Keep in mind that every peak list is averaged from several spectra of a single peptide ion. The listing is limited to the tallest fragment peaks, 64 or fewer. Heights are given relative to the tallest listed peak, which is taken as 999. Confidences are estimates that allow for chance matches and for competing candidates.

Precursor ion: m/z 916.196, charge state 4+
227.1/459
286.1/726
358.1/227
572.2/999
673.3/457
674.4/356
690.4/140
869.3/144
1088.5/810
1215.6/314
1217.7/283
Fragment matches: b2+ at 286.1 | y6+ at 572.2 | y7+ at 673.3 | a7+ at 869.3 | y12+ at 1215.6
Candidate peptides:
- VWAETFYAMAEN[+0.9840]NVM[+15.9949]FEGILLKPSMVTPGAEAK, probability 25%
- VWAETFYAM[+15.9949]AENN[+0.9840]VMFEGILLKPSMVTPGAEAK, probability 15%
- VWAETFYAM[+15.9949]AEN[+0.9840]NVMFEGILLKPSMVTPGAEAK, probability 15%

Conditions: Source species: Zea mays. The experiment used HCD for fragmentation. Fragment tolerance: 0.5 m/z.